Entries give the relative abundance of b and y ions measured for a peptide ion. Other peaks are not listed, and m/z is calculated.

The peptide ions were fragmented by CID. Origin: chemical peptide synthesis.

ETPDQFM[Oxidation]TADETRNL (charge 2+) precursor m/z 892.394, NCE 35
402.2459/3.0 (y3+)
503.2936/7.0 (y4+)
632.3362/8.0 (y5+)
671.3088/2.0 (y11++)
718.3043/2.0 (b6+)
747.3632/12.0 (y6+)
769.8250/6.0 (b13++)
777.3486/100.0 (y13++)
818.4003/9.0 (y7+)
826.8465/5.0 (b14++)
827.8725/3.0 (y14++)
865.3397/6.0 (b7+)
919.4479/10.0 (y8+)
1037.4244/13.0 (b9+)
1066.4834/6.0 (y9+)
1152.4514/2.0 (b10+)
1213.5518/6.0 (y10+)
1281.4940/1.0 (b11+)
1341.6104/2.0 (y11+)
1538.6428/1.0 (b13+)

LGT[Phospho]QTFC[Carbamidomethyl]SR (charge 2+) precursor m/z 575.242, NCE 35
171.1128/4.0 (b2+)
175.1190/6.0 (y1+)
262.1510/22.0 (y2+)
285.1287/1.0 (y4++)
352.1268/34.0 (b3+)
399.6818/4.0 (y6++)
422.1816/64.0 (y3+)
480.1854/14.0 (b4+)
490.1888/6.0 (y7++)
518.6995/8.0 (y8++)
569.2501/54.0 (y4+)
670.2977/100.0 (y5+)
728.3015/4.0 (b6+)
798.3563/57.0 (y6+)
888.3322/2.0 (b7+)
975.3641/3.0 (b8+)
979.3703/3.0 (y7+)
1036.3917/6.0 (y8+)

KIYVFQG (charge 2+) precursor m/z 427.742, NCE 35
204.0979/5.0 (y2+)
242.1863/21.0 (b2+)
326.1969/3.0 (b5++)
351.1663/33.0 (y3+)
390.2262/100.0 (b6++)
405.2496/7.0 (b3+)
504.3181/30.0 (b4+)
613.2980/33.0 (y5+)
651.3865/39.0 (b5+)

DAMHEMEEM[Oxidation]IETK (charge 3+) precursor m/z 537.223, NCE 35
187.0713/10.0 (b2+)
228.0890/2.0 (b4++)
245.6472/4.0 (y4++)
248.1605/22.0 (y2+)
292.6103/1.0 (b5++)
318.1118/2.0 (b3+)
319.1649/7.0 (y5++)
358.1306/8.0 (b6++)
377.2031/22.0 (y3+)
383.6862/14.0 (y6++)
422.6518/32.0 (b7++)
448.2075/11.0 (y7++)
455.1707/6.0 (b4+)
487.1731/31.0 (b8++)
490.2871/47.0 (y4+)
513.7277/10.0 (y8++)
560.6909/47.0 (b9++)
578.2490/2.0 (y9++)
584.2133/4.0 (b5+)
617.2328/23.0 (b10++)
637.3225/38.0 (y5+)
646.7785/8.0 (y10++)
681.7542/34.0 (b11++)
712.2988/100.0 (y11++)
715.2538/23.0 (b6+)
732.2780/27.0 (b12++)
747.8173/3.0 (y12++)
766.3651/28.0 (y6+)
844.2964/22.0 (b7+)
895.4077/10.0 (y7+)
973.3390/7.0 (b8+)
1120.3744/9.0 (b9+)

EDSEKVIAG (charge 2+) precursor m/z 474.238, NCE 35
147.0764/62.5 (y2+)
245.0768/12.5 (b2+)
260.1605/18.8 (y3+)
332.1089/6.2 (b3+)
344.6610/6.2 (b6++)
352.2029/9.4 (y7++)
359.2289/12.5 (y4+)
401.2031/12.5 (b7++)
409.7163/9.4 (y8++)
436.7216/100.0 (b8++)
461.1514/12.5 (b4+)
487.3239/34.4 (y5+)
589.2464/3.1 (b5+)
616.3665/21.9 (y6+)
688.3148/15.6 (b6+)
703.3985/28.1 (y7+)
801.3989/68.8 (b7+)

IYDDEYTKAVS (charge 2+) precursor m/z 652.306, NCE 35
205.1183/3.0 (y2+)
276.1554/1.0 (y3+)
277.1547/4.0 (b2+)
392.1816/3.0 (b3+)
404.2504/5.0 (y4+)
505.2980/7.0 (y5+)
507.2086/3.0 (b4+)
514.7322/3.0 (b8++)
550.2507/32.0 (b9++)
595.7642/3.0 (y10++)
599.7850/100.0 (b10++)
636.2512/6.0 (b5+)
668.3614/7.0 (y6+)
797.4039/3.0 (y7+)
799.3145/5.0 (b6+)
900.3622/4.0 (b7+)
912.4309/4.0 (y8+)
1027.4579/18.0 (y9+)
1028.4572/19.0 (b8+)
1099.4943/61.0 (b9+)
1190.5211/1.0 (y10+)
1198.5626/6.0 (b10+)

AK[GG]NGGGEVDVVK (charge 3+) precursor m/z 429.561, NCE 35
147.1128/11.0 (y1+)
157.5948/2.0 (b2++)
173.1284/2.0 (y3++)
214.6162/9.0 (b3++)
230.6419/2.0 (y4++)
243.1270/11.0 (b4++)
246.1812/11.0 (y2+)
271.6377/12.0 (b5++)
280.1761/19.0 (y5++)
300.1484/6.0 (b6++)
314.1823/20.0 (b2+)
344.6974/7.0 (y6++)
345.2496/10.0 (y3+)
364.6697/43.0 (b7++)
373.2082/23.0 (y7++)
401.7189/17.0 (y8++)
414.2039/32.0 (b8++)
430.2296/2.0 (y9++)
460.2766/45.0 (y4+)
471.7174/39.0 (b9++)
485.2467/9.0 (b4+)
487.2511/24.0 (y10++)
521.2516/23.0 (b10++)
542.2681/18.0 (b5+)
559.3450/100.0 (y5+)
570.7858/14.0 (b11++)
599.2896/17.0 (b6+)
608.3200/4.0 (y11++)
688.3876/9.0 (y6+)
728.3322/14.0 (b7+)
745.4091/9.0 (y7+)
802.4305/2.0 (y8+)
827.4006/1.0 (b8+)
942.4276/1.0 (b9+)